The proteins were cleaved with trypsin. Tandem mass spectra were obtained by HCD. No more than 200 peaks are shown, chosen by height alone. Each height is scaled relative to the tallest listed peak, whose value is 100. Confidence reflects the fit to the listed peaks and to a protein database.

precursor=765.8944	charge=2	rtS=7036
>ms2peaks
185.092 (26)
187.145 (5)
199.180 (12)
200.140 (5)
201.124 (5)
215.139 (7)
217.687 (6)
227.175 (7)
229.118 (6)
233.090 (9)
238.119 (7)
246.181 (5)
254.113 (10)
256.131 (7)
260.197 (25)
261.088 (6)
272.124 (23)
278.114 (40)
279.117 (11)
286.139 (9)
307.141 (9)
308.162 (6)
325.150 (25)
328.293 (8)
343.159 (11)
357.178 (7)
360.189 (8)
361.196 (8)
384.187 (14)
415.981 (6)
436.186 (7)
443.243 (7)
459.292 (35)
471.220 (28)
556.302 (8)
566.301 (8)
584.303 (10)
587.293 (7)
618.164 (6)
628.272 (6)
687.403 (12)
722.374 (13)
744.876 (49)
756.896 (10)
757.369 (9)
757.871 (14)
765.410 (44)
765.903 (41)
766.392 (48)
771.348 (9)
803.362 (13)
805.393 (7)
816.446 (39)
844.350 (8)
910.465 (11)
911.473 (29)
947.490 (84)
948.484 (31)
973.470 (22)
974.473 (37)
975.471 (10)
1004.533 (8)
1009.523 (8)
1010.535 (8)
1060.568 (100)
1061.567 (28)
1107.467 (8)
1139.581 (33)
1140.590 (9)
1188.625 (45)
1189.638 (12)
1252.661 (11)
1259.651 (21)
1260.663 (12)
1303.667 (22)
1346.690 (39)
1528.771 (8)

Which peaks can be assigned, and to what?
y2	260.197
y4	459.292
y6	687.403
y7	816.446
y8	947.490
y9	1060.568
y10	1188.625
y12	1346.690
y13(2+)	722.374
b2	185.092
b3	272.124
b4	343.159
b5	471.220
b6	584.303
b3-H2O	254.113
b4-H2O	325.150
precursor-H2O(2+)	756.896
internal Q(deam)V-CO	201.124
internal Q(deam)V	229.118
internal PSA-H2O	238.119
internal PSA	256.131
internal ME	261.088
internal PSAQ	384.187
y9 iso1	1061.567
y10 iso1	1189.638

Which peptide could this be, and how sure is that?
1. SPSAQLMEQ(deam)VAQLK, probability 98%

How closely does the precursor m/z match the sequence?
The deviation from the calculated m/z of 765.8952 is -1.1 ppm.

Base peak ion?
The annotation at m/z 1060.568 is y9, which stands for the last 9 residues (LMEQVAQLK), charge 1+.

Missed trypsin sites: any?
No, none.